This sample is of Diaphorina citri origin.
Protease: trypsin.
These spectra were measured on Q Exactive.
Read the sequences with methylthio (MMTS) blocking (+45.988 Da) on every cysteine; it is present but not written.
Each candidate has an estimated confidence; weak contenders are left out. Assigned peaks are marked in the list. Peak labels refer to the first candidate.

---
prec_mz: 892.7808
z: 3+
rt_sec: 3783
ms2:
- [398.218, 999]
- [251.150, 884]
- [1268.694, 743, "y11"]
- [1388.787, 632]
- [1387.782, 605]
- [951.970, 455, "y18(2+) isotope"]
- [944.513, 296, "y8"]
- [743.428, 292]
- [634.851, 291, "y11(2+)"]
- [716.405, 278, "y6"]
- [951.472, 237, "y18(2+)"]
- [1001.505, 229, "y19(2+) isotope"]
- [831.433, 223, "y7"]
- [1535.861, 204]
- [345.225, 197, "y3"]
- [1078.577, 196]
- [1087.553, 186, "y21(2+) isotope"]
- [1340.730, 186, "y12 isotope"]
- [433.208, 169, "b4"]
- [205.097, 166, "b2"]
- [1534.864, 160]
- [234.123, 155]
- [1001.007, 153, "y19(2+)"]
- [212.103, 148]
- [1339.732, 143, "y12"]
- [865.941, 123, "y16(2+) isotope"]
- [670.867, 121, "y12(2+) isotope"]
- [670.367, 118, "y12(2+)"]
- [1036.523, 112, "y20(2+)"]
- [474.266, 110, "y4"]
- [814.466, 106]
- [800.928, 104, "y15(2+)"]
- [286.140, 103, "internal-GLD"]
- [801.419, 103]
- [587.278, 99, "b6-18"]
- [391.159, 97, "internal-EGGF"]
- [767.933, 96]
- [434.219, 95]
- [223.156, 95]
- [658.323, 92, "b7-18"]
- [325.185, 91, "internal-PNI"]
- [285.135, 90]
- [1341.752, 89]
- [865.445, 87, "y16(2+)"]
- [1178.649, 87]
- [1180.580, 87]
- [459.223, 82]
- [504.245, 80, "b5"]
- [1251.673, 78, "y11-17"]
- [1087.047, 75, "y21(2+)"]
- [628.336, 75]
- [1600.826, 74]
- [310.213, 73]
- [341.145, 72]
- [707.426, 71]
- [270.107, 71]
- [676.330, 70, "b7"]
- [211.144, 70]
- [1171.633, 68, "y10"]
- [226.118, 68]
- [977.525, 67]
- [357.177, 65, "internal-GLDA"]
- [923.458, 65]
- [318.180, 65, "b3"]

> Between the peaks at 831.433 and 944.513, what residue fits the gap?
Gap: 113.080 | Match: leucine or isoleucine (L/I) | Residue mass: 113.084

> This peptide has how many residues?
Residue count: 26.

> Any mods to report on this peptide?
No reportable modification.

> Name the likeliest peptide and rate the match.
FGLDATAVGDEGGFAPNILDNKEGLR
Assignment confidence: 99%
Another precursor seems to contribute: IHFPLVTYAPVISAEK [z=2] - b2 251.150, b3 398.218, b6 707.426, y7 743.428, y8 814.466, y9 977.525, y10 1078.577, y13 1387.782